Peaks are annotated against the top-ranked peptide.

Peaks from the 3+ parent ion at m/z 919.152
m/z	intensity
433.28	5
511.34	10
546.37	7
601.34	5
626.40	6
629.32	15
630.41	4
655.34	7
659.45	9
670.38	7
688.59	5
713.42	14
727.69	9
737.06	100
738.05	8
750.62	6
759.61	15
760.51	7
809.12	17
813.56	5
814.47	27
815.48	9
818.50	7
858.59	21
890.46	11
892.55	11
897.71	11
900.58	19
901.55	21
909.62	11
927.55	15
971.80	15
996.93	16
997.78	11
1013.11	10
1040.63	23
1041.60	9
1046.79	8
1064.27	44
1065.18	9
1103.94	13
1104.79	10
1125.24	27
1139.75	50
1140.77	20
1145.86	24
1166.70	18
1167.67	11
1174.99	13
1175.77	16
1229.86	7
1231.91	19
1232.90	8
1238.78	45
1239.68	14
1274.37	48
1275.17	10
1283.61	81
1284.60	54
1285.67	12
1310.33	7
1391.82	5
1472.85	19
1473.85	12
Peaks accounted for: [(511.34, "y4"), (601.34, "a5"), (626.40, "y5"), (629.32, "b5"), (630.41, "b5 isotope"), (688.59, "y12++"), (713.42, "y6"), (737.06, "y13++"), (750.62, "b13-H2O++"), (759.61, "b13++"), (809.12, "b14++"), (813.56, "b7"), (814.47, "y7"), (815.48, "y7 isotope"), (858.59, "b15++"), (909.62, "y8-H2O"), (927.55, "y8"), (971.80, "b17++"), (1013.11, "b18-H2O++"), (1040.63, "y9"), (1041.60, "y9 isotope"), (1064.27, "y19++"), (1139.75, "y10"), (1140.77, "y10 isotope"), (1145.86, "y20++"), (1238.78, "y11"), (1239.68, "y11 isotope"), (1274.37, "y22++"), (1283.61, "b11"), (1284.60, "b11 isotope"), (1472.85, "y13"), (1473.85, "y13 isotope")]
Proposed sequence: HAAWYPSEILDPHVVLLTSDNVIR(+10), 99%
Modifications: a heavy SILAC label on R24; Chemical formula: C120[13C]6H193N29[15N]4O36; Explained intensity: 68%; Backbone bonds with an ion: 14 of 23; Protein match: Nuclear pore complex protein Nup88 (NUP88, Q99567); Residues: 175-198; Organism: Homo sapiens; Neutral mass: 2754.434 Da

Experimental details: Source organism: Homo sapiens. Recorded for this sample: strain: 293T; material: cell lysate; extract: streptavidin affinity purification. Protein digestion was performed with trypsin. The measurements were made on LTQ Orbitrap Velos. Fragment masses are of low resolution, good to about 0.5 m/z.